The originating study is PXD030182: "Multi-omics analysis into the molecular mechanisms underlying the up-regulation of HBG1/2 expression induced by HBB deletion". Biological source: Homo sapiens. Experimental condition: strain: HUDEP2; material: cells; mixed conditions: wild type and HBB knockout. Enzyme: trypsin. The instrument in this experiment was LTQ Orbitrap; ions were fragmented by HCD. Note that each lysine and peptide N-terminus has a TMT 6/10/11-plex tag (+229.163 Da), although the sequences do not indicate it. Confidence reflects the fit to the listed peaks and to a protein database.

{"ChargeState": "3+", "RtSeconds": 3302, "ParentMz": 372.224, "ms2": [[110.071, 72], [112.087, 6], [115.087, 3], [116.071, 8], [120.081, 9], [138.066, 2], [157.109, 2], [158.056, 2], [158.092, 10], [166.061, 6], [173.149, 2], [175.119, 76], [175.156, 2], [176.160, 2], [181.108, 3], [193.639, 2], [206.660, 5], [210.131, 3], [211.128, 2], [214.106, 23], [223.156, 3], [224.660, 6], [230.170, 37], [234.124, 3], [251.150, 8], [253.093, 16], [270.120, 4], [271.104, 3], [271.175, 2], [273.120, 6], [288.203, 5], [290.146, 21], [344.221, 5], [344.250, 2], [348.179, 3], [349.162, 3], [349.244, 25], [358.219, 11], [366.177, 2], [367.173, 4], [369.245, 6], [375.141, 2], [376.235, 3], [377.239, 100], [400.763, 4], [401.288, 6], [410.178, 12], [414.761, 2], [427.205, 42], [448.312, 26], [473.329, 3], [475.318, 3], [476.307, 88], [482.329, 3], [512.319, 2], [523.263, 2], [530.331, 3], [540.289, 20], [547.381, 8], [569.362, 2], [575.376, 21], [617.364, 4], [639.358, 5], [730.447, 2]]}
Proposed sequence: FVVIHDR
Estimated confidence: secure
Share of listed intensity explained: 82%
Cleavages seen: 6 of 6
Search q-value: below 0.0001
Observed mass: 1113.650 Da
Assigned peaks:
- y1, 175.119
- y2, 290.146
- y3, 427.205
- y3²⁺, 214.106
- y4, 540.289
- y5, 639.358
- b1, 377.239
- b2, 476.307
- b3, 575.376
- y1-H2O, 157.109
- y1-NH3, 158.092
- y2-NH3, 273.120
- y3-NH3, 410.178
- y4-NH3, 523.263
- a1, 349.244
- a2, 448.312
- a3, 547.381
- internal-IH-CO, 223.156
- internal-IH, 251.150
- internal-HD, 253.093
- internal-IHD, 366.177
- imm H, 110.071
- imm R-NH3, 112.087
- imm F, 120.081
- intact tag, 230.170
Probable co-eluting peptide: RLSELLR [z=3] - y2 288.203, y3 401.288, y4 530.331, y5 617.364, y6 730.447